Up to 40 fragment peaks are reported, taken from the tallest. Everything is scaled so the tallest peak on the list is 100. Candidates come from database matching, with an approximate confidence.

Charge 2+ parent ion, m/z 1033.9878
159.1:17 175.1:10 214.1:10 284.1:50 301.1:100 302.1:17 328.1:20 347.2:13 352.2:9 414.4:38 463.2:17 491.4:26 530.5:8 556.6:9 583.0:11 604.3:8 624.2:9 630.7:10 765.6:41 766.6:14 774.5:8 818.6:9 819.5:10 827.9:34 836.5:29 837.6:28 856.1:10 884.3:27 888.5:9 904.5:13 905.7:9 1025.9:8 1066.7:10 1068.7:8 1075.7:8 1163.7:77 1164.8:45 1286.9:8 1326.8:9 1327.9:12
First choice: WNLPDDYPMVAPSYAATR, probability 99%
Calculated monoisotopic mass: 2065.9568 Da | Explained intensity: 63% | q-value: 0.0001
Fragment ions: {"y1": 175.1, "b2-NH3": 284.1, "b2": 301.1, "y3": 347.2, "b3": 414.4, "y7": 765.6, "y7 M+1": 766.6, "y8-H2O or y15-H2O++": 818.6, "y8-NH3": 819.5, "y8": 836.5, "y16++": 884.3, "b7": 904.5, "b7 M+1": 905.7, "precursor-NH3++": 1025.9, "y10": 1066.7, "y11": 1163.7, "y11 M+1": 1164.8, "y12": 1326.8}

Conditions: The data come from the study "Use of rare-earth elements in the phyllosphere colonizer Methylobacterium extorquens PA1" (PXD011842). Source organism: Methylorubrum extorquens PA1. Digestion of the proteins employed trypsin. Instrument = Orbitrap Fusion; fragmentation = HCD. Fragment m/z values are accurate only to about 0.5.